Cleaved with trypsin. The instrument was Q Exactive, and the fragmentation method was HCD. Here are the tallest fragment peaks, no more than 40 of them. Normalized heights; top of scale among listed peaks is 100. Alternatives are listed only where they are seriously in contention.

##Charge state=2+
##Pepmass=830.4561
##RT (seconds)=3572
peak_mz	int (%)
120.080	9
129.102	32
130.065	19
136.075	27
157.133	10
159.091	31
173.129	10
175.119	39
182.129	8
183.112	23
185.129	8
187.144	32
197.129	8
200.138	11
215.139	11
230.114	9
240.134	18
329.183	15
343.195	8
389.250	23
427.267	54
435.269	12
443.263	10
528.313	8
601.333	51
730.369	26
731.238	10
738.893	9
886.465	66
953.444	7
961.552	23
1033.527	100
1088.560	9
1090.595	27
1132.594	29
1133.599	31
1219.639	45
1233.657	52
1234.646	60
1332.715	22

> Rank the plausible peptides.
ALK[GG]TVFGVEPDLTR
Confidence in the match: confident, 99%

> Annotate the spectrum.
Imm-F 120.080, a2 157.133, y1 175.119, b2 185.129, int. LT-CO 187.144, int. LT-H2O 197.129, int. LT 215.139, y3 389.250, b3 427.267, int. K[GG]TV 443.263, b4 528.313, y5 601.333, y6 730.369, y8 886.465, y9 1033.527, y10 1132.594, y10 isotope 1133.599, y11 1233.657